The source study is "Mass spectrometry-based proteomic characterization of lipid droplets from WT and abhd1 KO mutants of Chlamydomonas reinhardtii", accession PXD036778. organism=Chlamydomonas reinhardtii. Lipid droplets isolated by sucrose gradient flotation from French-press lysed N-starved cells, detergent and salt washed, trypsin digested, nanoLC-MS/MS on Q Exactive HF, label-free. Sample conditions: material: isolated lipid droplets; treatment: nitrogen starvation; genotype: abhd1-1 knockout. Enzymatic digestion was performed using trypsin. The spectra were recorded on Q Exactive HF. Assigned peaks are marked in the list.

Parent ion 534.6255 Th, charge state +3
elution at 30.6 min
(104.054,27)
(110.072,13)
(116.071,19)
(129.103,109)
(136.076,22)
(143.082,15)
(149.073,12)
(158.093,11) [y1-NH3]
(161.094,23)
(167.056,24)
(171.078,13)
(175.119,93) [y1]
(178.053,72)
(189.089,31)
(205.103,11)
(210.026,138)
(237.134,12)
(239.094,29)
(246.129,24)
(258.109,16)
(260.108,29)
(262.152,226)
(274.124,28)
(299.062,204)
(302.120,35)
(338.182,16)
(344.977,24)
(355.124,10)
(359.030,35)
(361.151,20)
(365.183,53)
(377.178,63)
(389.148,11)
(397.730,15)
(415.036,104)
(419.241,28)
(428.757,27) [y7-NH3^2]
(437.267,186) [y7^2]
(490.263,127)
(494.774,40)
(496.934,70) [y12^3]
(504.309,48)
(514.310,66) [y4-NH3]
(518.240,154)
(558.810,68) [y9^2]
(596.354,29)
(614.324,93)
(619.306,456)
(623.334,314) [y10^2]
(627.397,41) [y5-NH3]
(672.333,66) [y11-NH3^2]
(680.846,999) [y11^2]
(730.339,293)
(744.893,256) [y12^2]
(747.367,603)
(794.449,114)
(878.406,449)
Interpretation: IKDEQDQTLSLRR
Confidence: secure
Other contenders: none found
Formula: C66H116N22O24
Mass error: +0.9 ppm
Explained intensity: 36%
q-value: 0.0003
Protein: Succinate dehydrogenase [ubiquinone] iron-sulfur subunit, mitochondrial (CHLRE_06g264200v5, A8HX04)
Position in protein: 96-108
Precursor neutral mass: 1600.855 Da
Order not fixed by the main ion series: Q5-D6, Q7-R12